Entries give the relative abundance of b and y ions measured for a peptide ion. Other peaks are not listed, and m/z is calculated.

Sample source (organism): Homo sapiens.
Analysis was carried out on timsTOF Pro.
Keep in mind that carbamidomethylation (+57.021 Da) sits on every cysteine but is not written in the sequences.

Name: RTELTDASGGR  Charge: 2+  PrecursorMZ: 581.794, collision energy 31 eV
1006.480 | 100 = y10
905.432 | 70 = y9
874.427 | 15 = b8
776.390 | 76 = y8
716.357 | 77 = b6
663.306 | 88 = y7
562.258 | 72 = y6
447.231 | 59 = y5

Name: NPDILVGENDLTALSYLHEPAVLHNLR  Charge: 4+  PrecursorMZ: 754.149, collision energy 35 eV
1185.649 | 31 = y10
1181.611 | 22 = y21(2+)
1181.600 | 93 = b22(2+)
1180.584 | 31 = b11
1088.579 | 49 = y19(2+)
1067.500 | 58 = b10
1048.590 | 38 = y9
974.044 | 79 = y17(2+)
919.547 | 43 = y8
917.502 | 100 = y16(2+)
866.978 | 71 = y15(2+)
838.430 | 7 = b8
831.460 | 65 = y14(2+)
822.494 | 39 = y7
774.918 | 67 = y13(2+)
751.457 | 49 = y6
731.402 | 50 = y12(2+)
709.388 | 38 = b7
652.389 | 29 = y5
652.366 | 41 = b6
593.328 | 69 = y10(2+)
553.298 | 99 = b5
539.305 | 27 = y4
524.799 | 70 = y9(2+)
460.277 | 61 = y8(2+)
440.214 | 39 = b4
402.246 | 59 = y3
327.130 | 45 = b3

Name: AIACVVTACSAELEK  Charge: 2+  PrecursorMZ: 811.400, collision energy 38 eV
1206.604 | 12 = y11
1107.535 | 80 = y10
1033.480 | 83 = b10
1008.467 | 81 = y9
907.419 | 100 = y8
836.382 | 84 = y7
715.381 | 55 = b7
676.351 | 11 = y6
614.333 | 72 = b6
515.265 | 84 = b5
416.196 | 75 = b4

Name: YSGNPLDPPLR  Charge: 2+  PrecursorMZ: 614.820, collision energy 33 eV
978.537 | 74 = y9
921.515 | 100 = y8
807.472 | 24 = y7
747.331 | 75 = b7
710.420 | 46 = y6
597.336 | 60 = y5
519.220 | 48 = b5
482.309 | 77 = y4
422.167 | 53 = b4
385.256 | 79 = y3

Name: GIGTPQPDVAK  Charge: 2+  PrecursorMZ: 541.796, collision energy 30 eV
936.479 | 14 = b10
912.479 | 100 = y9
865.441 | 12 = b9
855.457 | 14 = y8
766.373 | 3 = b8
754.409 | 15 = y7
218.150 | 17 = y2

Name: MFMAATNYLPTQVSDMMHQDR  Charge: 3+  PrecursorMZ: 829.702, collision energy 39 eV
1557.715 | 74 = y13
1444.631 | 42 = y12
1347.578 | 68 = y11
1118.472 | 38 = y9
1104.995 | 69 = y19(2+)
1039.475 | 40 = y18(2+)
1019.403 | 26 = y8
1003.957 | 50 = y17(2+)
968.438 | 40 = y16(2+)
932.371 | 100 = y7
930.385 | 39 = b8
917.914 | 75 = y15(2+)
860.893 | 43 = y14(2+)
817.344 | 42 = y6
779.361 | 53 = y13(2+)
767.321 | 39 = b7
722.819 | 48 = y12(2+)
686.304 | 35 = y5
653.279 | 45 = b6
555.263 | 81 = y4
481.194 | 55 = b4
466.689 | 72 = y7(2+)
410.157 | 91 = b3
279.116 | 65 = b2

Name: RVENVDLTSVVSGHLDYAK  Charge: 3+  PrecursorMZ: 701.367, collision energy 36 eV
1276.653 | 18 = y12
1175.605 | 56 = y11
1113.590 | 24 = b10
1088.573 | 17 = y10
1014.521 | 40 = b9
989.505 | 31 = y9
978.495 | 52 = b18(2+)
927.489 | 61 = b8
890.437 | 44 = y8
861.444 | 34 = b16(2+)
826.442 | 63 = b7
803.405 | 47 = y7
747.389 | 26 = b14(2+)
746.383 | 43 = y6
713.358 | 100 = b6
609.324 | 32 = y5
598.331 | 35 = b5
499.262 | 29 = b4
496.240 | 41 = y4
464.248 | 30 = b8(2+)
445.722 | 66 = y8(2+)

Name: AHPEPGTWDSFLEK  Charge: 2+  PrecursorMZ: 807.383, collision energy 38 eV
1405.663 | 38 = y12
1225.527 | 36 = b11
1179.568 | 14 = y10
1078.459 | 13 = b10
924.446 | 20 = y7
623.340 | 40 = y5
435.199 | 50 = b4
276.155 | 66 = y2
209.103 | 100 = b2

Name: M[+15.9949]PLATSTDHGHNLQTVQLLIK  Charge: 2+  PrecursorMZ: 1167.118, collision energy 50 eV
1169.725 | 13 = y10
1055.682 | 100 = y9
970.430 | 44 = b9
833.371 | 31 = b8
814.540 | 36 = y7
718.344 | 63 = b7
713.492 | 33 = y6
614.424 | 39 = y5
486.365 | 31 = y4
373.281 | 54 = y3
358.180 | 46 = b3